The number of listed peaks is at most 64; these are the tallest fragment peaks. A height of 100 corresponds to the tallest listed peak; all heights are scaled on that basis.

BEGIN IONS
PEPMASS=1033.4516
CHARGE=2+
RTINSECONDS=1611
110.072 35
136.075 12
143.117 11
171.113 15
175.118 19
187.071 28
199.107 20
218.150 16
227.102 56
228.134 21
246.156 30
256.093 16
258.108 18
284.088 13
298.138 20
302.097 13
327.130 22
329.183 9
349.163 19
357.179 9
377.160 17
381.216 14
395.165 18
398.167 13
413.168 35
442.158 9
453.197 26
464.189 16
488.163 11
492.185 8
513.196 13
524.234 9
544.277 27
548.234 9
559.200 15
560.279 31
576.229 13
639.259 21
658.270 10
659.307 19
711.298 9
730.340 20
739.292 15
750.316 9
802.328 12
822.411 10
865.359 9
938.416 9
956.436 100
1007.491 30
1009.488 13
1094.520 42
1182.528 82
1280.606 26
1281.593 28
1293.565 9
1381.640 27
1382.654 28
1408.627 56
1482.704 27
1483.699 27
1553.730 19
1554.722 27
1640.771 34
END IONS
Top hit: VAGES[Formyl]ADPEPEPEADYYAK, very likely
Mods: formylation on S5
Calculated mass: 2064.8800 Da
Intensity explained: 46%
Cleavages seen: 11 of 18
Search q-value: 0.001
Organism: Mus musculus
Fragment ions:
y2	218.150
y3	381.216
y4	544.277
y5	659.307
y6	730.340
y8	956.436
y10	1182.528
y12	1408.627
b2	171.113
b3	228.134
b4	357.179
b7	658.270
y8-H2O	938.416
y11-H2O	1293.565
a2	143.117
a4	329.183
int AGE	258.108
int GES[Formyl]-H2O	284.088
int PEA	298.138
int GES[Formyl]	302.097
int ADPE	413.168
int DYY	442.158
int PEPE	453.197
int ADYY	513.196
int PEPEA	524.234
int PEADY	576.229
int PEPEAD	639.259
int PEADYY	739.292
immonium Y	136.075

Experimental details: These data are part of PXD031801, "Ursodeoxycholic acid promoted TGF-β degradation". Biological source: Mus musculus. Conditions of this sample: strain: HEK293T; material: immunoprecipitate from cells. The proteins underwent trypsin digestion. Instrument used: Orbitrap Fusion Lumos. Fragmentation used: HCD.